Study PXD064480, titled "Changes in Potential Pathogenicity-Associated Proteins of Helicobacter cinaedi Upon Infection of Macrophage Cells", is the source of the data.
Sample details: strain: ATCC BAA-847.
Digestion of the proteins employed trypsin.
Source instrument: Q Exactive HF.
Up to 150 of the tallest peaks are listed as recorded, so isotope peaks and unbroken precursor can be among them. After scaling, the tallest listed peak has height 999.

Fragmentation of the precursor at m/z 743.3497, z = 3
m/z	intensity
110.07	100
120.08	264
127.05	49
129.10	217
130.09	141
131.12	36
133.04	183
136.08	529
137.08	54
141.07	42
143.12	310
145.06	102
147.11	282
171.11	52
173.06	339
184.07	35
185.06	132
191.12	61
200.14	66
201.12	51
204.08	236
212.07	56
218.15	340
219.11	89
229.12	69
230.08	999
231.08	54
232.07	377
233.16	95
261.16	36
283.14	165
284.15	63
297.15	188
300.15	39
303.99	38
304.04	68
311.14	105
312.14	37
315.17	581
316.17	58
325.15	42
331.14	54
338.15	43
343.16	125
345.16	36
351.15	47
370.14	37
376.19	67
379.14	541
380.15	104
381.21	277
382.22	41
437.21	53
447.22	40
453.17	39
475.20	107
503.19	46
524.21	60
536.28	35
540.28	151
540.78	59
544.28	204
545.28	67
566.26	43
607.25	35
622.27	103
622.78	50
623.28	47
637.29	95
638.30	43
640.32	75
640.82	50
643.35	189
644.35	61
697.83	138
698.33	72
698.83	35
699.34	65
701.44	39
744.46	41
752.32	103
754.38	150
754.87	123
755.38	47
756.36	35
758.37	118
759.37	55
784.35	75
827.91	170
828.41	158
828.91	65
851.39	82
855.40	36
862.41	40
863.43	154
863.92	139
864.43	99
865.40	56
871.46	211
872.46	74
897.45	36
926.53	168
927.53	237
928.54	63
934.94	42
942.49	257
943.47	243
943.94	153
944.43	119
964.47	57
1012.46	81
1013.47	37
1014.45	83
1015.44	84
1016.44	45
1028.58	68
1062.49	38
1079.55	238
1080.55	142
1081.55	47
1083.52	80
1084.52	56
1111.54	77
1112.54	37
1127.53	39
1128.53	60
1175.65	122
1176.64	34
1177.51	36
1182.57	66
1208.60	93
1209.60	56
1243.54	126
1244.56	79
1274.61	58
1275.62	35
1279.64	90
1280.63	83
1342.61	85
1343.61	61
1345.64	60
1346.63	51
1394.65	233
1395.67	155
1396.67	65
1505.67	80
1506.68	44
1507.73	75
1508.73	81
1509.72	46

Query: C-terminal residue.
Lysine [K].

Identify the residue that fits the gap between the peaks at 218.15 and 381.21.
They sit 163.06 apart, and that matches tyrosine (Y) (residue mass 163.06).

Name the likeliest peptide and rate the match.
N[Deamidated]GGIC[Carbamidomethyl]AFIDAEHALDVYYAK
Conf.: 0.98

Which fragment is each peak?
110.07 imm. H
120.08 imm. F
129.10 y(1)-H2O
130.09 y(1)-NH3
133.04 imm. C(cam)
136.08 imm. Y
137.08 imm. Y M+1
143.12 int GI-CO
145.06 a(2)
147.11 y(1)
171.11 int GI
173.06 b(2)
191.12 int AF-CO
200.14 y(2)-H2O
201.12 y(2)-NH3
204.08 int C[Carbamidomethyl]A-CO
212.07 b(3)-H2O
218.15 y(2)
219.11 int AF
229.12 int ID
230.08 b(3)
231.08 b(3) M+1
232.07 int C[Carbamidomethyl]A
233.16 int FI-CO
261.16 int FI
300.15 int IDA
315.17 a(4)
316.17 a(4) M+1
325.15 b(4)-H2O
331.14 int GIC[Carbamidomethyl]
338.15 int AEH
343.16 b(4)
345.16 int IC[Carbamidomethyl]A
376.19 int FID
379.14 int C[Carbamidomethyl]AF
380.15 int C[Carbamidomethyl]AF M+1
381.21 y(3)
382.22 y(3) M+1
437.21 int HALD
453.17 int DAEH
475.20 a(5)
503.19 b(5)
540.28 y(9)^2
540.78 y(9)^2 M+1
544.28 y(4)
545.28 y(4) M+1
640.32 y(11)^2
640.82 y(11)^2 M+1
643.35 y(5)
644.35 y(5) M+1
697.83 y(12)^2
698.33 y(12)^2 M+1
698.83 y(12)^2 M+2
754.38 y(13)^2
758.37 y(6)
759.37 y(6) M+1
784.35 b(15)-H2O^2
827.91 y(14)^2
828.41 y(14)^2 M+1
828.91 y(14)^2 M+2
863.43 y(15)^2
863.92 y(15)^2 M+1
864.43 y(15)^2 M+2
871.46 y(7)
872.46 y(7) M+1
934.94 y(16)-NH3^2
942.49 y(8)
1079.55 y(9)
1080.55 y(9) M+1
1081.55 y(9) M+2
1208.60 y(10)
1209.60 y(10) M+1
1279.64 y(11)
1394.65 y(12)
1395.67 y(12) M+1
1396.67 y(12) M+2
1507.73 y(13)
1508.73 y(13) M+1
1509.72 y(13) M+2